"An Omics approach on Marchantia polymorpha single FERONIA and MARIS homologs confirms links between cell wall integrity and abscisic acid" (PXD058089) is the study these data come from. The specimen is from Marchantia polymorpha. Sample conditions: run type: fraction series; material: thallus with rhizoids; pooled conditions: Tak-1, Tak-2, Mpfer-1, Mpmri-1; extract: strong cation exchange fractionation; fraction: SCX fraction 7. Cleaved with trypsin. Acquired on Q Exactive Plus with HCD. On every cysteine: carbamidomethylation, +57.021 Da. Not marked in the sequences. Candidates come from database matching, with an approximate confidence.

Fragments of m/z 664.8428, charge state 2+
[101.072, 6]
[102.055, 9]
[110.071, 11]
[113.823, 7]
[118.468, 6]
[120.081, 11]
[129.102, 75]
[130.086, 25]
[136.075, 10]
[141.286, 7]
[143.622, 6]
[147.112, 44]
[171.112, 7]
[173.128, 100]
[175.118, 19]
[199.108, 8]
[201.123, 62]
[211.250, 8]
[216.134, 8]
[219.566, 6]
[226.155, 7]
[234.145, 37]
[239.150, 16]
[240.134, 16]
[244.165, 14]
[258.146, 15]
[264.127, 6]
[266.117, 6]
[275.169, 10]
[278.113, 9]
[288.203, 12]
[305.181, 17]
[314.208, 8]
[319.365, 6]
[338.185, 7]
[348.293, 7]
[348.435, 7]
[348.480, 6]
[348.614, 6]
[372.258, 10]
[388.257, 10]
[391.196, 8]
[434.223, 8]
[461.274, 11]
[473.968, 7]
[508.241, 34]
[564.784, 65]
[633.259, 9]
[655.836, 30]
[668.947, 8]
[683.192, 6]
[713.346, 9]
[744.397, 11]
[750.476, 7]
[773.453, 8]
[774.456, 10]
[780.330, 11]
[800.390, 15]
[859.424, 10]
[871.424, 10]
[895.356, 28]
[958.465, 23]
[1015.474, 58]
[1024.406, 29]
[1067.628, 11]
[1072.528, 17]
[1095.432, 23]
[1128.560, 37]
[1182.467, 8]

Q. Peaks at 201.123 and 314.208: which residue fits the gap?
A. The gap is 113.085, which matches leucine or isoleucine (L/I), residue mass 113.084.

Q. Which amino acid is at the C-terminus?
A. K, lysine.

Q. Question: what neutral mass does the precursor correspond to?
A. 1327.671 Da, found by subtracting 1.00728 from the m/z and multiplying the difference by 2.

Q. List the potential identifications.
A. SILGSASHDNTVK - almost certain

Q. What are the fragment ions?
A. y1+ at 147.112 | y4+ at 461.274 | y6+ at 713.346 | y7+ at 800.390 | y8+ at 871.424 | y9+ at 958.465 | y10+ at 1015.474 | y10++ at 508.241 | y11+ at 1128.560 | y11++ at 564.784 | b2+ at 201.123 | b3+ at 314.208 | y1-H2O+ at 129.102 | y1-NH3+ at 130.086 | a2+ at 173.128 | precursor-H2O++ at 655.836 | internal LG at 171.112 | internal LGS-H2O at 240.134 | internal LGS at 258.146 | immonium H at 110.071

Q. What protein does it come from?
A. WD repeat-containing protein 55 (AXG93_673s1250, A0A176WIB8), residues 284 to 296.

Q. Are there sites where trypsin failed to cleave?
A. Missed sites: 0.

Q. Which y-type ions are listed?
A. y1, y4, y6, y7, y8, y9, y10 and y11.

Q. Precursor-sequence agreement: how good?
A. Theoretical m/z = 664.8439, thus error = -1.6 ppm.